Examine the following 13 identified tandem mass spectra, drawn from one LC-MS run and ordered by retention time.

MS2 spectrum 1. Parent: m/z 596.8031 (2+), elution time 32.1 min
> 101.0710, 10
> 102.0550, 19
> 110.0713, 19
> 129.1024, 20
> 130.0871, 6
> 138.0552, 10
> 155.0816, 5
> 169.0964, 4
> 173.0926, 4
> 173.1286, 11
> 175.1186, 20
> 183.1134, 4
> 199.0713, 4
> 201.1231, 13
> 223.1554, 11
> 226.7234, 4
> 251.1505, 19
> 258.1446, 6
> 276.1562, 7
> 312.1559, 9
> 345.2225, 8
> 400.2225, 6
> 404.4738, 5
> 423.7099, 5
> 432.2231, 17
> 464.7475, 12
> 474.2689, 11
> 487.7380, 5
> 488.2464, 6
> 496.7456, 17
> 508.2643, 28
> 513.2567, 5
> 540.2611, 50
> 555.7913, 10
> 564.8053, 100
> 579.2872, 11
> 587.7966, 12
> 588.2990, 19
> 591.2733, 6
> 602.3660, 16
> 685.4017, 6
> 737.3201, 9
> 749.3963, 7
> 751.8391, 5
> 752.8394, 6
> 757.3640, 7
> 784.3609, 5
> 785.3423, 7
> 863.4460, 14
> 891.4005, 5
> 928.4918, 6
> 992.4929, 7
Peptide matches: {"LSENM(+15.99)KEAVR": "confident"}
Chemical formula: C48H85N15O18S | Observed mass: 1191.592 Da
Peaks accounted for:
precursor-CH4SO(2+): 564.8053
y9(2+): 540.2611
y9-CH4SO(2+): 508.2643
y1: 175.1186
imm. E: 102.0550
y7(2+): 432.2231
y8(2+): 496.7456
y5: 602.3660
y7: 863.4460
b2: 201.1231
precursor-H2O(2+): 587.7966
y8-CH4SO(2+): 464.7475
y4: 474.2689
a2: 173.1286
b3-H2O: 312.1559
y3: 345.2225
y8: 992.4929
y6: 749.3963
y6-CH4SO: 685.4017
y7-CH4SO(2+): 400.2225
y8-H2O(2+): 487.7380
y7-NH3(2+): 423.7099
b2-H2O: 183.1134

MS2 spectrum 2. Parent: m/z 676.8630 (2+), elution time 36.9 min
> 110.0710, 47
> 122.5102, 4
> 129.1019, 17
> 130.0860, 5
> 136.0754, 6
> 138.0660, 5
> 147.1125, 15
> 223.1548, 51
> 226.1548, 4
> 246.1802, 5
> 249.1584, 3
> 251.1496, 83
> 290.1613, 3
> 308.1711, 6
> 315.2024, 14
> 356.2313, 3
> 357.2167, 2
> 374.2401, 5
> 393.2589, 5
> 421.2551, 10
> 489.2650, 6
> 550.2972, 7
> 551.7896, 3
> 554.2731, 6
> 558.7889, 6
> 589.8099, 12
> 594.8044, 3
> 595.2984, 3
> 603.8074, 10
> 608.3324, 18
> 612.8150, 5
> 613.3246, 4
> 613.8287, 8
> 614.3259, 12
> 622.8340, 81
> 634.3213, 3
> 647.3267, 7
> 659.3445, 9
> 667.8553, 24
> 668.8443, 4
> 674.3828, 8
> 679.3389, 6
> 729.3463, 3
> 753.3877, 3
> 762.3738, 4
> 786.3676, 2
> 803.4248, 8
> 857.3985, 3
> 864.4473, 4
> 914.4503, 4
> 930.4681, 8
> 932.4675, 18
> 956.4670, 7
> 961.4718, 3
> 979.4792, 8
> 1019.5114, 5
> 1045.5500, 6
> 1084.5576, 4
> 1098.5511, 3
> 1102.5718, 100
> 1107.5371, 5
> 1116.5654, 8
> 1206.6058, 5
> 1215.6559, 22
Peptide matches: {"HLGIEEGKDQVK": "confident"}
Chemical formula: C58H97N17O20 | Observed mass: 1351.711 Da
Peaks accounted for:
y10: 1102.5718
b2: 251.1496
a2: 223.1548
imm. H: 110.0710
precursor-H2O(2+): 667.8553
y11: 1215.6559
y11(2+): 608.3324
y8: 932.4675
y1-H2O: 129.1019
y1: 147.1125
b11(2+): 603.8074
b4: 421.2551
y6: 674.3828
b9: 979.4792
y7: 803.4248
b5: 550.2972
b3: 308.1711
y4: 489.2650
b6: 679.3389
y9: 1045.5500
b10(2+): 554.2731
y3: 374.2401
a4: 393.2589
y1-NH3: 130.0860
b11: 1206.6058
y2: 246.1802
b10: 1107.5371
b8: 864.4473
y10-H2O: 1084.5576
y8-H2O: 914.4503
b3-H2O: 290.1613
b11-NH3(2+): 595.2984
y10(2+): 551.7896
b11-H2O(2+): 594.8044
b9-H2O: 961.4718
y3-H2O: 356.2313
y3-NH3: 357.2167

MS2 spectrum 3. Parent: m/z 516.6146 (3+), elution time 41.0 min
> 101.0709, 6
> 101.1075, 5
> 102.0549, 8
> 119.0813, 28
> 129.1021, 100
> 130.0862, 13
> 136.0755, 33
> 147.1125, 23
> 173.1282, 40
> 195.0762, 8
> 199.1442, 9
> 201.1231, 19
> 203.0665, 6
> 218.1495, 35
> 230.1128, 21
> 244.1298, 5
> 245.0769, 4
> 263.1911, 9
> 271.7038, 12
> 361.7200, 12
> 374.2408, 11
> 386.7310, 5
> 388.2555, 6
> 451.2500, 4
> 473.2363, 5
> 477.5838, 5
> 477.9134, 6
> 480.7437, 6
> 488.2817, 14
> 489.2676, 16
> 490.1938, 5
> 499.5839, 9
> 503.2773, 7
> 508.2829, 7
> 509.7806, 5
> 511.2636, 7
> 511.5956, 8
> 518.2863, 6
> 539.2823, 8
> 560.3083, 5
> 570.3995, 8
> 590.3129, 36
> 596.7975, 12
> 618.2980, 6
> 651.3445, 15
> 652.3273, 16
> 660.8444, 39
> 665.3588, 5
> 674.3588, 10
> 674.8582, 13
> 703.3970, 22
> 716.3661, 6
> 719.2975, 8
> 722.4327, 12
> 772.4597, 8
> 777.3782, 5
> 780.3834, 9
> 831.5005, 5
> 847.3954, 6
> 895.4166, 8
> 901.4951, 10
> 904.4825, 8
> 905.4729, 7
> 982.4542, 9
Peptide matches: {"TVEVTLKNEQGTTK": "fairly confident"}
Chemical formula: C65H114N18O25 | Observed mass: 1546.822 Da
Peaks accounted for:
y1-H2O: 129.1021
a2: 173.1282
y1: 147.1125
b2: 201.1231
y1-NH3: 130.0862
y12(2+) 13C: 674.8582
y12(2+): 674.3588
imm. E: 102.0549
y8: 905.4729
imm. Q: 101.0709
y10(2+): 560.3083
y12-H2O(2+): 665.3588
y7: 777.3782
imm. K: 101.1075
y9(2+): 509.7806

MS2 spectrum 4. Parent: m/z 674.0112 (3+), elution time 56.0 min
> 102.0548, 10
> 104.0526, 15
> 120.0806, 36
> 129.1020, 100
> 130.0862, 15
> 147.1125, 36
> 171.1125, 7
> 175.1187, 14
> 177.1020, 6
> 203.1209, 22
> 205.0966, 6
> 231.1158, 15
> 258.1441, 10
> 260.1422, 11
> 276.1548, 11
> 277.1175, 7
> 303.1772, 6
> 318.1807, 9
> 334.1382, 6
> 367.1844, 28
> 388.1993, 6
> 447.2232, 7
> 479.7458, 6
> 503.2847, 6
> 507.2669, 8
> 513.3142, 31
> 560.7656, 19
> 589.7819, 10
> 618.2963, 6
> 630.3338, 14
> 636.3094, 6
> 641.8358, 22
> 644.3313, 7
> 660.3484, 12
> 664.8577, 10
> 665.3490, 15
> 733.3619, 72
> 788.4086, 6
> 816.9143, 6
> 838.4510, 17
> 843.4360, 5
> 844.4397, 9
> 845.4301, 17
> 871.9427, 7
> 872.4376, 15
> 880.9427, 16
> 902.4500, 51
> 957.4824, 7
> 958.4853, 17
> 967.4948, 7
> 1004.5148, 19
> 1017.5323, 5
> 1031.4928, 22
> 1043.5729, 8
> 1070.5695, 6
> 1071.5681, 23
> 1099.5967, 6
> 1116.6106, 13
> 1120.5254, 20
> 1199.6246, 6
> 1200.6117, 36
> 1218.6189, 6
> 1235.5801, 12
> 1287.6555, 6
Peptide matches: {"MKQEEEKLTGLPENAFR": "fairly confident"}
Chemical formula: C87H142N24O29S | Observed mass: 2019.012 Da
Peaks accounted for:
y6: 733.3619
imm. F: 120.0806
y6(2+): 367.1844
y9: 1004.5148
y15(2+): 880.9427
imm. M: 104.0526
y15-NH3(2+): 872.4376
y16(3+): 630.3338
y1: 175.1187
b2: 260.1422
imm. E: 102.0548
y4: 507.2669
b11(2+): 644.3313
y15-H2O(2+): 871.9427
y5: 636.3094
y5-H2O: 618.2963
b3: 388.1993
y14(2+): 816.9143
b11: 1287.6555
y10-H2O: 1099.5967
Further peaks fit a co-eluting peptide: IGFEGGQM(+15.99)PIQR, 2+, precursor 674.84. Ions: b2 171.1125, y2 303.1772, b3 318.1807, b4 447.2232, y4 513.3142, y5 660.3484, y6 788.4086, y7 845.4301, y8 902.4500, y9 1031.4928, y11 1235.5801

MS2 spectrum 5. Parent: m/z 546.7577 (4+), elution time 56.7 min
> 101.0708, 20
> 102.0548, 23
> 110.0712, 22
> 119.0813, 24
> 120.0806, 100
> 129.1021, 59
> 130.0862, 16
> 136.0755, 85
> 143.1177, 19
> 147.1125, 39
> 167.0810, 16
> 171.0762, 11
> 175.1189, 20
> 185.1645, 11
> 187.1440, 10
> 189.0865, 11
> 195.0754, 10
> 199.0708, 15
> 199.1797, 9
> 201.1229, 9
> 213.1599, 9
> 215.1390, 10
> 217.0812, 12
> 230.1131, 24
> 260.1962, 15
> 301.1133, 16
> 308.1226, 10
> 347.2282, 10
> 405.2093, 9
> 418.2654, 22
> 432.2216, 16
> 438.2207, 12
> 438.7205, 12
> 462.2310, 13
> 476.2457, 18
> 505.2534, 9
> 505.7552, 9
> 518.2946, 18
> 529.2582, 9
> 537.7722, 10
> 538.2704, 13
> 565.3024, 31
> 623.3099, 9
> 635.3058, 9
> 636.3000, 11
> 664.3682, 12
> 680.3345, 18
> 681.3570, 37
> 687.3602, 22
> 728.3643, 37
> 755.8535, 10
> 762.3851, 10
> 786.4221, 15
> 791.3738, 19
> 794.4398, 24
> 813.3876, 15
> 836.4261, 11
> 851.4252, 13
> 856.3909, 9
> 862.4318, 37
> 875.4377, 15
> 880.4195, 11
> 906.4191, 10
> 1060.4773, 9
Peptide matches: {"QMLTEAAEHIHNEGFTAER": "fairly confident"}
Chemical formula: C92H142N28O32S | Observed mass: 2183.002 Da
Peaks accounted for:
imm. F: 120.0806
y4-NH3(2+): 230.1131
imm. E: 102.0548
imm. H: 110.0712
y1: 175.1189
a1: 101.0708
y14(2+): 791.3738
y4: 476.2457
y6: 680.3345
internal NEG: 301.1133
y16(2+): 906.4191
y13(2+): 755.8535
b8-H2O: 856.3909
y9: 1060.4773
y5: 623.3099
Further peaks fit a co-eluting peptide: ESFYM(+15.99)ASLK, 2+, precursor 546.26. Ions: y1 147.1125, b2 217.0812, y2 260.1962, y3 347.2282, y4 418.2654, y5 565.3024, y6 728.3643, y7 875.4377

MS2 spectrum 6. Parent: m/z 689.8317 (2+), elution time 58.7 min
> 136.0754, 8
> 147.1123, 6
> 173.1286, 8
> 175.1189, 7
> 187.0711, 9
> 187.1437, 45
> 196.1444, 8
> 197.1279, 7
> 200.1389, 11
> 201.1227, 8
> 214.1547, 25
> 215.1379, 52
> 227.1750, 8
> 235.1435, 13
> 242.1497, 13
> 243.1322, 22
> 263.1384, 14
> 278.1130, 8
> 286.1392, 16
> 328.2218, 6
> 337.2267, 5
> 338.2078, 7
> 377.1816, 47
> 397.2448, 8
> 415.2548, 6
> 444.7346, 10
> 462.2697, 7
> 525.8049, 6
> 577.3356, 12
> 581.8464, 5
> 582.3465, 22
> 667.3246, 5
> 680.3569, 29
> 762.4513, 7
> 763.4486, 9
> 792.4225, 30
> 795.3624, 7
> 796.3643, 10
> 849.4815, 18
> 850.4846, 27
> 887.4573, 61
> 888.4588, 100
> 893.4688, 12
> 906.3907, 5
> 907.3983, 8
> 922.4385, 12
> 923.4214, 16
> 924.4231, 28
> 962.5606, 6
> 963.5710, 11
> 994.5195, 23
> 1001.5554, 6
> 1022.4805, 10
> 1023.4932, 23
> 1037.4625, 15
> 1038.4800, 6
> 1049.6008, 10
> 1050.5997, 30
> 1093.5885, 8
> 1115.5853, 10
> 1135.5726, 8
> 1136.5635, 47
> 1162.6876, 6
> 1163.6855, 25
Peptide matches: {"IEVDGGNLDQYR": "fairly confident"}
Chemical formula: C58H91N17O22 | Observed mass: 1377.649 Da
Peaks accounted for:
a2: 215.1379
b10-H2O: 1023.4932
b2: 243.1322
y9: 1037.4625
y8: 922.4385
imm. Y: 136.0754
y1: 175.1189
Further peaks fit a co-eluting peptide: TILSISGKPGLYK, 2+, precursor 688.91. Ions: y1 147.1123, b3 328.2218, b4 415.2548, y5 577.3356, y7 762.4513, y8 849.4815, y9 962.5606, y10 1049.6008, y11 1162.6876

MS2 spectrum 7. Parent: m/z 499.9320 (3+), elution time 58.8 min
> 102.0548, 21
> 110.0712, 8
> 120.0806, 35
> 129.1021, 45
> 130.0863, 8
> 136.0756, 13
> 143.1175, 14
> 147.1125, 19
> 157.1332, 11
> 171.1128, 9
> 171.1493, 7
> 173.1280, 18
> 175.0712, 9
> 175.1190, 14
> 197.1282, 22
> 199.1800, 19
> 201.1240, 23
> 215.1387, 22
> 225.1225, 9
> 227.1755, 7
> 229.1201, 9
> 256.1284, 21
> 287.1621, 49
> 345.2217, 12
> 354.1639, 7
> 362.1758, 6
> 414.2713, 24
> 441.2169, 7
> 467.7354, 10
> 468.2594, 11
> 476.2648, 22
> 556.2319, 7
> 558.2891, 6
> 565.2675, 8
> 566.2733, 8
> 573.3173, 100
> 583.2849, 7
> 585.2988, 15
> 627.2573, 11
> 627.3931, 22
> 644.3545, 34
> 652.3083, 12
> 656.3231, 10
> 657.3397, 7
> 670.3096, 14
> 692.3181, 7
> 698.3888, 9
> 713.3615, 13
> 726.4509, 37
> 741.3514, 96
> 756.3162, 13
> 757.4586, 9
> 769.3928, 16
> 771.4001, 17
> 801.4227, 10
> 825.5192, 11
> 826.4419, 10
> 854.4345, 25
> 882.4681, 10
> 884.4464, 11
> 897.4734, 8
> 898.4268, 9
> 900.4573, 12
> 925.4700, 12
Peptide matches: {"VRPDDSAIAPMIGR": "confident"}
Chemical formula: C63H108N20O20S | Observed mass: 1496.774 Da
Peaks accounted for:
y5: 573.3173
b7: 741.3514
y5(2+): 287.1621
b2-NH3(2+): 120.0806
y6: 644.3545
b8: 854.4345
y4: 476.2648
y1: 175.1190
internal IG-CO: 143.1175
b6: 670.3096
a7: 713.3615
y3: 345.2217
b6-H2O: 652.3083
b9: 925.4700
b4: 468.2594
a8: 826.4419
internal IG: 171.1128
a9: 897.4734
b5-H2O: 565.2675
b5: 583.2849
b7-H2O(2+): 362.1758

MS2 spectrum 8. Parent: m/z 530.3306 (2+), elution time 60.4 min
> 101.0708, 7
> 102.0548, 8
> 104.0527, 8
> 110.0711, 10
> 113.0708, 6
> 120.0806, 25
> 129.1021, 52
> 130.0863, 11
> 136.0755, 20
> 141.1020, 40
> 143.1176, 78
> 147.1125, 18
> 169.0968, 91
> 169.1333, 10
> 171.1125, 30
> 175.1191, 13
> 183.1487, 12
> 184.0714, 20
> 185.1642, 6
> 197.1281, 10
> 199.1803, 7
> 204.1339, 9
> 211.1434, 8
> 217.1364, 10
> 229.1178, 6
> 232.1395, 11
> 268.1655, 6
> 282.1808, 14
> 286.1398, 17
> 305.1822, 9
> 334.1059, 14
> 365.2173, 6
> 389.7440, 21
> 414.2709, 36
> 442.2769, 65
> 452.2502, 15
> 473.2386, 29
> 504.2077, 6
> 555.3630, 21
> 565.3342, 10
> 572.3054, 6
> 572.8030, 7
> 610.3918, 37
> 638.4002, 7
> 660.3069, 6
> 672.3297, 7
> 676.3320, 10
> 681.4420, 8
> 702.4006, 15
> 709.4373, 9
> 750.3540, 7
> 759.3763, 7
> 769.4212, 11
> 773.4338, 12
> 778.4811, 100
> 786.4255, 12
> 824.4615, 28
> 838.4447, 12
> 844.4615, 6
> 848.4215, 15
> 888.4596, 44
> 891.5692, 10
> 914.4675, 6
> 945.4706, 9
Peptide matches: {"APIPAPVPVAK": "confident"}
Chemical formula: C51H86N12O12 | Observed mass: 1058.647 Da
Peaks accounted for:
y8: 778.4811
b2: 169.0968
y1-H2O: 129.1021
a2: 141.1020
y6: 610.3918
y4: 414.2709
y8(2+): 389.7440
y1: 147.1125
b3: 282.1808
y1-NH3: 130.0863
y9: 891.5692
internal PAPV: 365.2173
internal APV: 268.1655
Further peaks fit a co-eluting peptide: AVDAM(+15.99)IPIGR, 2+, precursor 529.79. Ions: b2 171.1125, y1 175.1191, y2 232.1395, b3 286.1398, y4 442.2769, b5 504.2077, y5 555.3630, y6 702.4006, y7 773.4338, y8 888.4596

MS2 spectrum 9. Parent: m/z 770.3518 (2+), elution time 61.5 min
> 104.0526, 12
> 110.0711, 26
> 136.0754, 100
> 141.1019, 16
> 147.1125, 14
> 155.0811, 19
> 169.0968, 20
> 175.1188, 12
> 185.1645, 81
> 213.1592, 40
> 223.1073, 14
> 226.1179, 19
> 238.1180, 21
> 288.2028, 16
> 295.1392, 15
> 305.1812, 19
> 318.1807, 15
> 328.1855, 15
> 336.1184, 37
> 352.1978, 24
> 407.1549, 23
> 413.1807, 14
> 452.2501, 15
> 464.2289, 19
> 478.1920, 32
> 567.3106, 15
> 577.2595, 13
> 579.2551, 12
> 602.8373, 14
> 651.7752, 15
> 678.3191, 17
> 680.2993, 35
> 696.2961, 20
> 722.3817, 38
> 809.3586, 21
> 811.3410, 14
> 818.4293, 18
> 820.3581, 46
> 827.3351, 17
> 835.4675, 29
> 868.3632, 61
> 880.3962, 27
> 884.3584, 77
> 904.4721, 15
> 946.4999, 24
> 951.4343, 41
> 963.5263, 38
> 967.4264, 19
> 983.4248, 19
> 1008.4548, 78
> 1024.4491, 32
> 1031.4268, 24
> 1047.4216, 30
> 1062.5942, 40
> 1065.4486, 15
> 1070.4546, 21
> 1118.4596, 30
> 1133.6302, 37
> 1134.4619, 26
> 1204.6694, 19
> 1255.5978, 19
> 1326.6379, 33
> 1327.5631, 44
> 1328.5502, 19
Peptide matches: {"VIDFDQEASMEQK": "fairly confident"}
Chemical formula: C65H102N16O25S | Observed mass: 1538.689 Da
Peaks accounted for:
a2: 185.1645
b2: 213.1592
b3: 328.1855
y9: 1065.4486
y1: 147.1125
imm. M: 104.0526
Further peaks fit a co-eluting peptide: TLHPDNMAAGPASYGM(+15.99)TDTMGR, 3+, precursor 770.67. Ions: y1 175.1188, b3 352.1978, y4 464.2289, y5 579.2551, b6 678.3191, y6 680.2993, b7 809.3586, y7 827.3351, b8 880.3962, y8 884.3584, b9 951.4343, b10 1008.4548, y9 1047.4216

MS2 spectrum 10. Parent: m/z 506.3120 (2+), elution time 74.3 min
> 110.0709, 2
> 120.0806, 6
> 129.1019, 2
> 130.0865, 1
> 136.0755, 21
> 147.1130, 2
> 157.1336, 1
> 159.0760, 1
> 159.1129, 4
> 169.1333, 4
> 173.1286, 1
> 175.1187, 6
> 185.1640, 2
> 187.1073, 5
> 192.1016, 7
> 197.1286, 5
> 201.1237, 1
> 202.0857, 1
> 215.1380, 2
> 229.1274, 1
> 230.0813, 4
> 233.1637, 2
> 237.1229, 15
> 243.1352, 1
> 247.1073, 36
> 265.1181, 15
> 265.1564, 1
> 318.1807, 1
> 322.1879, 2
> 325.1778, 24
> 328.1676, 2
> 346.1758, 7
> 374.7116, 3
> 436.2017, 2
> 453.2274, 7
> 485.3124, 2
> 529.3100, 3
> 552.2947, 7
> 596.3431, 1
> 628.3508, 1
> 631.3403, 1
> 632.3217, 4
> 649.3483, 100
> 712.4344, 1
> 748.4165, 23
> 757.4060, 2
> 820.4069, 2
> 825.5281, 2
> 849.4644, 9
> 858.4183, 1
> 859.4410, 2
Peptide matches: {"SVLNLPAIGK": "fairly confident"}
Chemical formula: C46H82N12O13 | Observed mass: 1010.609 Da
Peaks accounted for:
b2: 187.1073
a2: 159.1129
y1: 147.1130
y1-H2O: 129.1019
y5: 485.3124
y8: 825.5281
y7: 712.4344
y1-NH3: 130.0865
Further peaks fit a co-eluting peptide: YTVPVMFR, 2+, precursor 506.77. Ions: y1 175.1187, b2 265.1181, y2 322.1879, y3 453.2274, y4 552.2947, y5 649.3483, y6 748.4165, y7 849.4644

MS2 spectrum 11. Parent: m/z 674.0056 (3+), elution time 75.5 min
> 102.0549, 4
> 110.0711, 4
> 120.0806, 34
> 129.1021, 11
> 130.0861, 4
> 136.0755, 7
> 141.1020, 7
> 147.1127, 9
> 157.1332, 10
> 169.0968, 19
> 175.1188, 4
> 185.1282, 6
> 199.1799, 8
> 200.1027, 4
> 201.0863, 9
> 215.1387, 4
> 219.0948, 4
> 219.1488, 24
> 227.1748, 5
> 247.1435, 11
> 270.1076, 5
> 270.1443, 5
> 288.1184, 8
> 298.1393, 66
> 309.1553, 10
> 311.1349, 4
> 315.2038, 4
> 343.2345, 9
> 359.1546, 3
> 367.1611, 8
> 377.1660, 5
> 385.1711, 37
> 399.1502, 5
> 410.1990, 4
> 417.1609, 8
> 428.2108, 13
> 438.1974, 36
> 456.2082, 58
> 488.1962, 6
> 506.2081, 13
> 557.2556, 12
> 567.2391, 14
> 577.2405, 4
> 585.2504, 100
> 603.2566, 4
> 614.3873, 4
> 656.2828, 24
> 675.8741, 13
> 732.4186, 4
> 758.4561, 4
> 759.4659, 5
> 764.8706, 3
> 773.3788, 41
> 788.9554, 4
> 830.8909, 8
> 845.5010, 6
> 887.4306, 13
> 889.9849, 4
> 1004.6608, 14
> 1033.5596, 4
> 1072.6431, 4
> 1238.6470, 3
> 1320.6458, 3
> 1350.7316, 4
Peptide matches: {"FVLDPQGNMEKENLMVR": "fairly confident"}
Chemical formula: C87H142N24O27S2 | Observed mass: 2018.995 Da
Peaks accounted for:
y13(2+): 773.3788
imm. F: 120.0806
a2: 219.1488
y15(2+): 887.4306
b2: 247.1435
y14(2+): 830.8909
y1: 175.1188
imm. E: 102.0549
y11: 1320.6458
y13-NH3(2+): 764.8706

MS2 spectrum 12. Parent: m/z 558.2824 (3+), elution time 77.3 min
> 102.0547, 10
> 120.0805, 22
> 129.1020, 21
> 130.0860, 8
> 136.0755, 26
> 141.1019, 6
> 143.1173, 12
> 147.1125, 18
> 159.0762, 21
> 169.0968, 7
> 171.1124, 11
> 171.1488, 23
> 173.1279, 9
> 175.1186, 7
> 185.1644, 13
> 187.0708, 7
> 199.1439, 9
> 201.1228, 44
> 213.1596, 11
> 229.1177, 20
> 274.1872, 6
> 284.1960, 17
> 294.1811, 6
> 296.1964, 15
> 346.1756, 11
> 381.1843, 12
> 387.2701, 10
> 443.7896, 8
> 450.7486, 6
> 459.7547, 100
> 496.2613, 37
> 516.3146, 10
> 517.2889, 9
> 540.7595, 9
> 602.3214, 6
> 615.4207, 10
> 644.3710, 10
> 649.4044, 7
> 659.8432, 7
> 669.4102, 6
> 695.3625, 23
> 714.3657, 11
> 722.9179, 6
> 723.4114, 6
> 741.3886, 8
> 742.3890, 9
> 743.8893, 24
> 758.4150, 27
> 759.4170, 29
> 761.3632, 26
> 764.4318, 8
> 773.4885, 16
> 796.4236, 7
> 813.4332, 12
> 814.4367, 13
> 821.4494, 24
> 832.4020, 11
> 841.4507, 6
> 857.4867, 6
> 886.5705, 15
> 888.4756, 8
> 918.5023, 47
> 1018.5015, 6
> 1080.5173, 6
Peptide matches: {"DAPADRPLMSPDLFK": "fairly confident"}
Chemical formula: C74H117N19O23S | Observed mass: 1671.825 Da
Peaks accounted for:
y13(3+): 496.2613
y13(2+): 743.8893
y12(2+): 695.3625
imm. F: 120.0805
y1-H2O: 129.1020
a2: 159.0762
y1: 147.1125
y1-NH3: 130.0860
b2: 187.0708
y11(2+): 659.8432
y2: 294.1811
Further peaks fit a co-eluting peptide: EKEVLDVVNQELRV, 3+, precursor 557.31. Ions: y2 274.1872, y3 387.2701, y4 516.3146, y5 644.3710, b6 714.3657, y6 758.4150, b7 813.4332, y7 857.4867

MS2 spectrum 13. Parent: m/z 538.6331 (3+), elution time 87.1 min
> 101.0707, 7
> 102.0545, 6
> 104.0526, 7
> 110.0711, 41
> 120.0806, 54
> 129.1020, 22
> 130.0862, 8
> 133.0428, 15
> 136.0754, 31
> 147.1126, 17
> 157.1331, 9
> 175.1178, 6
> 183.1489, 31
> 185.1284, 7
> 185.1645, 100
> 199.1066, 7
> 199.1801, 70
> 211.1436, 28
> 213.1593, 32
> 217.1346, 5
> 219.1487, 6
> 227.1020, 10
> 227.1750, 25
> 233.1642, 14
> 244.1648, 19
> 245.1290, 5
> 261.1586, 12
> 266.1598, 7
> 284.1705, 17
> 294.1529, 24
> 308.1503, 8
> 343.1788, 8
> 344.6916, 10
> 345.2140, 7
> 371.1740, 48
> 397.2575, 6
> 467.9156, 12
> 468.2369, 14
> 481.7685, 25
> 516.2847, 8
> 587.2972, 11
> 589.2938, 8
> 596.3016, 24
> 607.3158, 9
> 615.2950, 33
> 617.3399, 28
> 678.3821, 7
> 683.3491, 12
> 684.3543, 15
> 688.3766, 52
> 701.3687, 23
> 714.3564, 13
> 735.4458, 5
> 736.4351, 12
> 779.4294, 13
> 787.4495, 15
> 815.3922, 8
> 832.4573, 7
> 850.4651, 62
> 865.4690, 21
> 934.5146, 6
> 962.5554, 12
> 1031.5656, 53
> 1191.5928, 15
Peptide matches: {"LVPLC(+57.02)PFVAGYIHK": "confident"}
Chemical formula: C78H120N18O17S | Observed mass: 1612.877 Da
Peaks accounted for:
a2: 185.1645
imm. F: 120.0806
y9: 1031.5656
y6: 688.3766
internal PLC(+57.02): 371.1740
imm. H: 110.0711
internal PLC(+57.02)PF: 615.2950
b2: 213.1593
internal PL-CO: 183.1489
imm. Y: 136.0754
y5: 617.3399
internal PL: 211.1436
y10(2+): 596.3016
y12(2+): 701.3687
y1-H2O: 129.1020
y2: 284.1705
y1: 147.1126
y10: 1191.5928
imm. C(cam): 133.0428
y7: 787.4495
y12(3+): 467.9156
y6(2+): 344.6916
y9(2+): 516.2847
y1-NH3: 130.0862
y2-H2O: 266.1598
y3: 397.2575
y8: 934.5146
internal PF: 245.1290
internal PF-CO: 217.1346

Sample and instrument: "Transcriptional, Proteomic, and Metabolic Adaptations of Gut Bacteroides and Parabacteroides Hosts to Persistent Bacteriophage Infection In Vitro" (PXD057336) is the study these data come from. Digestion of the proteins employed trypsin. Setup: Orbitrap Exploris 480, HCD.